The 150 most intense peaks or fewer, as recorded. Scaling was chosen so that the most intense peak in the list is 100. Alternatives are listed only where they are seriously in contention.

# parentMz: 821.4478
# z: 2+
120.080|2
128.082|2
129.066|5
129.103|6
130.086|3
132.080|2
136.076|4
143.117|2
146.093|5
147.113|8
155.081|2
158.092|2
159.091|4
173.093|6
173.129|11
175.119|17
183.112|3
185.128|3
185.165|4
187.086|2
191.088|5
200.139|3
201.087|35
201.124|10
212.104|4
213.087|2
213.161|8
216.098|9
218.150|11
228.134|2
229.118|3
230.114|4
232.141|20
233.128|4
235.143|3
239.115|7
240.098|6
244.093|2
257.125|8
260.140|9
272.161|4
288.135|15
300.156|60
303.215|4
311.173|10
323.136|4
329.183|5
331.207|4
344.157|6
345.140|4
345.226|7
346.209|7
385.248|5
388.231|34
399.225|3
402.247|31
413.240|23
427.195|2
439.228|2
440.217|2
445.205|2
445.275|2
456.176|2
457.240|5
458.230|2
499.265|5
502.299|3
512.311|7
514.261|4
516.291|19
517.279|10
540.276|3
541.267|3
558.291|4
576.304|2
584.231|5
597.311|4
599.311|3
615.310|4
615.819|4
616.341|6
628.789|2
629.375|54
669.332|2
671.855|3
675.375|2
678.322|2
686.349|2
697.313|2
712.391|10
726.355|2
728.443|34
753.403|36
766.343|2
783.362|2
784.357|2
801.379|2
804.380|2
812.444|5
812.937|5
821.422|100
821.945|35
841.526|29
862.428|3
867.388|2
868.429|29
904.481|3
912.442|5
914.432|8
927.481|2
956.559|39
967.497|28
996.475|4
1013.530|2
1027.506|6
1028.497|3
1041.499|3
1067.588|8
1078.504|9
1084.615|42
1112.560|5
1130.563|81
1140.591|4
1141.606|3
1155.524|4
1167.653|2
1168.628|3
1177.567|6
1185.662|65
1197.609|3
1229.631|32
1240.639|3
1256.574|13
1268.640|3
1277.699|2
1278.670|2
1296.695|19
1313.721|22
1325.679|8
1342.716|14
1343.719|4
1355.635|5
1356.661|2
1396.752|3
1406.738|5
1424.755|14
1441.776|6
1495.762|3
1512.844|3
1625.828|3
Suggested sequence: LSQQTQDLVLQGVGR - very strong
Modified residues: none
Molecular formula: C69H120N22O24
Precursor mass error: -2.2 ppm
Species: Streptomyces rimosus
Precursor neutral mass: 1640.881 Da
Stretches of unproven order: L1-S2
Assignments:
  175.119 y1
  232.141 y2
  331.207 y3
  388.231 y4
  516.291 y5
  629.375 y6
  728.443 y7
  841.526 y8
  956.559 y9
  1084.615 y10
  1185.662 y11
  1313.721 y12
  1441.776 y13
  201.124 b2
  329.183 b3
  457.240 b4
  558.291 b5
  686.349 b6
  801.379 b7
  1013.530 b9
  158.092 y1-17
  499.265 y5-17
  1067.588 y10-17
  1167.653 y11-18
  1168.628 y11-17
  1296.695 y12-17
  1424.755 y13-17
  712.391 y13-18^2+
  183.112 b2-18
  311.173 b3-18
  439.228 b4-18
  440.217 b4-17
  540.276 b5-18
  541.267 b5-17
  783.362 b7-18
  784.357 b7-17
  173.129 a2
  812.444 precursor-18^2+
  185.165 LV-28 internal
  212.104 QT-18 internal
  213.161 LV internal
  216.098 SQ internal
  229.118 DL internal
  230.114 QT internal
  244.093 QD internal
  257.125 QQ internal
  344.157 SQQ internal
  345.140 TQD internal
  445.205 SQQT internal

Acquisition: Material from Streptomyces rimosus subsp. rimosus was analysed. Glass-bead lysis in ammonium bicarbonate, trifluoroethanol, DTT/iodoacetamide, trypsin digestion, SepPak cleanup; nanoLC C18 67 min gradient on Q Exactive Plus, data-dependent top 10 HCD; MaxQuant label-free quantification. Conditions of this sample: material: cells. Peptides were generated by digestion with trypsin. Charge deconvolution was applied to those fragments whose charge was readable.